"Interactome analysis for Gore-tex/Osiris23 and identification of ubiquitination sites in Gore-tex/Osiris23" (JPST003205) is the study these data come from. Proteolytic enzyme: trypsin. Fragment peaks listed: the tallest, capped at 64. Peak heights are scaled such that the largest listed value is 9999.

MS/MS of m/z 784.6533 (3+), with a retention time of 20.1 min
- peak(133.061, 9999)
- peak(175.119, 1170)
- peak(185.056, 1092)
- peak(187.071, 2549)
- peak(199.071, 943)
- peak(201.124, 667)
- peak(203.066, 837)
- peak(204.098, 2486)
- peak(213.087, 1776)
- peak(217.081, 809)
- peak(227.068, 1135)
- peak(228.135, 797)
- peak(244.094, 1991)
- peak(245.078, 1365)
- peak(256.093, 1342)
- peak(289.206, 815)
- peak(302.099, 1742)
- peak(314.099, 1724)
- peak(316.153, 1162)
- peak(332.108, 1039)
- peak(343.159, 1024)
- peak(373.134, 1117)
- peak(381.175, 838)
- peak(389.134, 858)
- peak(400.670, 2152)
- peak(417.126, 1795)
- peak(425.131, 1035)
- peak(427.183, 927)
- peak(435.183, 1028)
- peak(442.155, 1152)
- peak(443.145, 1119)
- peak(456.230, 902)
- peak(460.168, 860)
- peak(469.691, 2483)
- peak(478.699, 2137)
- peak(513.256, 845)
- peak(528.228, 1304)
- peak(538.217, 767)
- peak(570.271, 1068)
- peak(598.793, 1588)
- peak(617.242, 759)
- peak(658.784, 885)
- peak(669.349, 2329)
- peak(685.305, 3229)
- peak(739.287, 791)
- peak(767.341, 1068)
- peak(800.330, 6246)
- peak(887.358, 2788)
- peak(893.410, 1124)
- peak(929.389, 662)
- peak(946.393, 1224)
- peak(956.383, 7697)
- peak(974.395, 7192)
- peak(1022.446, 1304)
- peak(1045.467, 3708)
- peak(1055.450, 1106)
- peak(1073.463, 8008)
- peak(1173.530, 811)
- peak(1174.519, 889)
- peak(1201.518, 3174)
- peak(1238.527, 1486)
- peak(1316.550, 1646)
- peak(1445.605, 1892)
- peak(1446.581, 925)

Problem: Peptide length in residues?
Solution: Its length is 25 residues.

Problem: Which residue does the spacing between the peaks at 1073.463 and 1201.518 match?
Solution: The spacing comes out at 128.055. That corresponds to glutamine (Q), residue mass 128.059.

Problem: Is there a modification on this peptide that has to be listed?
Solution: No modifications to list.

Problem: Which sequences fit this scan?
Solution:
1. RAGGGGGGDDSSVQDESLDGEDSAN [99%]

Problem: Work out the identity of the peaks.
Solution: 133.06 = y1 +N | 204.10 = y2 +A | 456.23 = b6 | 513.26 = b7 +G | 570.27 = b8 +G | 685.31 = b9 +D | 343.16 = b9^2 | 800.33 = b10 +D | 400.67 = b10^2 | 887.36 = b11 +S | 974.40 = b12 +S | 1073.46 = b13 +V | 1201.52 = b14 +Q | 1316.55 = b15 +D | 658.78 = b15^2 | 1445.61 = b16 +E | 187.07 = y2-NH3 | 389.13 = y4-NH3 | 435.18 = b11-H2O^2 | 956.38 = b12-H2O | 478.70 = b12-H2O^2 | 1055.45 = b13-H2O | 528.23 = b13-H2O^2 | 946.39 = a12 | 1045.47 = a13 | 1173.53 = a14 | 185.06 = internal-DS-H2O | 199.07 = internal-ES-H2O | 201.12 = internal-SL | 203.07 = internal-DS | 217.08 = internal-ES | 227.07 = internal-DE-H2O | 228.14 = internal-VQ | 244.09 = internal-QD | 245.08 = internal-DE | 302.10 = internal-DGE | 314.10 = internal-DES-H2O | 316.15 = internal-SLD | 332.11 = internal-DES | 373.13 = internal-QDE | 417.13 = internal-DGED | 460.17 = internal-QDES

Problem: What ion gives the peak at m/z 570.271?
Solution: m/z 570.271 is labelled b8, which refers to the first 8 residues (RAGGGGGG), charge 1+.

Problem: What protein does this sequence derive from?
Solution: Zipper, isoform I (zip, A0A0B4K7Q4), residues 2000 to 2024.